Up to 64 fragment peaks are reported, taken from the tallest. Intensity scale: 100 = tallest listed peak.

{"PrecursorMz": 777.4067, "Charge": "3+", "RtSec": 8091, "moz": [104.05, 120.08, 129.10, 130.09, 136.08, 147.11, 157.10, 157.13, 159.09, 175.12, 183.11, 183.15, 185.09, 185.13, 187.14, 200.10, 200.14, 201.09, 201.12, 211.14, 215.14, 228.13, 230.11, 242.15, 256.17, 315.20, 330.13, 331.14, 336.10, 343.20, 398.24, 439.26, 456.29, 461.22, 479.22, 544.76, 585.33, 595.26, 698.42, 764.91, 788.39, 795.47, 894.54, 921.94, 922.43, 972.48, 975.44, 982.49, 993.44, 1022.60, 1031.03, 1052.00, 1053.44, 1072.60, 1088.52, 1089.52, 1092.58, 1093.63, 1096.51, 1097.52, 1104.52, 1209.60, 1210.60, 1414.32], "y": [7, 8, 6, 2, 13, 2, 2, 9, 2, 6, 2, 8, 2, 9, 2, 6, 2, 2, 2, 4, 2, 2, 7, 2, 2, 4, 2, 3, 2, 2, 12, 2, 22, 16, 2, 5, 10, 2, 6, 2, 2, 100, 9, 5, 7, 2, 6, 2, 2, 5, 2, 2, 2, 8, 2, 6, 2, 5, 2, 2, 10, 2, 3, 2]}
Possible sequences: {"AIAEEYNTTLMAQVPIEPAIR": "99%"}
Elemental formula: C103H168N26O33S
Calculated monoisotopic mass: 2329.1988 Da
Bonds covered: 11 of 20
Peak assignments:
y1: 175.12
y4: 456.29
y5: 585.33
y6: 698.42
y7: 795.47
y7 2+: 398.24
y8: 894.54
y9: 1022.60
y10: 1093.63
b2: 185.13
b3: 256.17
b9: 993.44
y4-NH3: 439.26
b9-H2O: 975.44
b10-H2O: 1088.52
b10-NH3: 1089.52
a2: 157.13
int PI-CO: 183.15
int TL-CO: 187.14
int AQ: 200.10
int QV-CO: 200.14
int AE: 201.09
int PI: 211.14
int TL: 215.14
int QV: 228.13
int AEE: 330.13
int MAQ: 331.14
immonium M: 104.05
immonium Y: 136.08

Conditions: The sample: organism: microbial mat metagenome (Epsilon- and Gammaproteobacteria); material: filamentous microbial biofilm; setting: shallow-water marine gas vent, about 3 m depth; extract: total protein, Laemmli buffer and urea, in-gel trypsin digest; method: label-free nanoLC-MS/MS, C18, Q Exactive HF, data-dependent acquisition. Enzyme: trypsin.